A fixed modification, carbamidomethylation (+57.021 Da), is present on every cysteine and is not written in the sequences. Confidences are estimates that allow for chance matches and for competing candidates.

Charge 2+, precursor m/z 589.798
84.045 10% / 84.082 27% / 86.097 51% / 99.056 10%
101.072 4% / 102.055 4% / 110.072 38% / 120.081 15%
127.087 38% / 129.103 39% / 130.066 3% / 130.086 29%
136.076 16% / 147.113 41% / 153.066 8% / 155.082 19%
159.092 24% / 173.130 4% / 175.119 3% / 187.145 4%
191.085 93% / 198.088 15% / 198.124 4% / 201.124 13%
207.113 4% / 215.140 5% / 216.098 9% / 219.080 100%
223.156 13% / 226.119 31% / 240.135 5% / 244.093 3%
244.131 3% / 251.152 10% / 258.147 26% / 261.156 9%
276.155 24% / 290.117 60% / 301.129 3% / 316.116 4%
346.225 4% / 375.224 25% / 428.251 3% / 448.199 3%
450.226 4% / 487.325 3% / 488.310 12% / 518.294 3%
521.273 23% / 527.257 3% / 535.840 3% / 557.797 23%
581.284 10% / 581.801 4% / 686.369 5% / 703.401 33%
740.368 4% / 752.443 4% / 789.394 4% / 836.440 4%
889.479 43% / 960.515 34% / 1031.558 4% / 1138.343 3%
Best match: M(+15.99)AAWNTLVEK
P(correct): 0.99
Alternatives: none
Modifications: oxidation on M1 | Calculated mass: 1177.5801 Da | Bonds covered: 8 of 9 | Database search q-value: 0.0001 | Source protein: CTP synthase (pyrG, O25116) | Protein positions: 274-283 | Precursor neutral mass: 1177.581 Da
Assigned peaks:
147.113 → y1 +K
276.155 → y2 +E
375.224 → y3 +V
488.310 → y4 +L
703.401 → y6 +NT
889.479 → y7 +W
960.515 → y8 +A
1031.558 → y9 +A
219.080 → b2 +M(+15.99)A
290.117 → b3 +A
129.103 → y1-18
130.086 → y1-17
258.147 → y2-18
686.369 → y6-17
155.082 → b2-64
226.119 → b3-64
191.085 → a2
557.797 → p-64(2+)
581.284 → p-17(2+)
187.145 → internal TL-28
198.088 → internal NT-18
215.140 → internal TL
216.098 → internal NT
301.129 → internal WN
428.251 → internal NTLV
84.045 → imm(E-18)
84.082 → imm(K-17)
86.097 → imm(L/I)
102.055 → imm(E)
159.092 → imm(W)

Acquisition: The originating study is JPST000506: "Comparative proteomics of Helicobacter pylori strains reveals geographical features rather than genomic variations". The sample: organism: Helicobacter pylori. Protein cleavage by trypsin.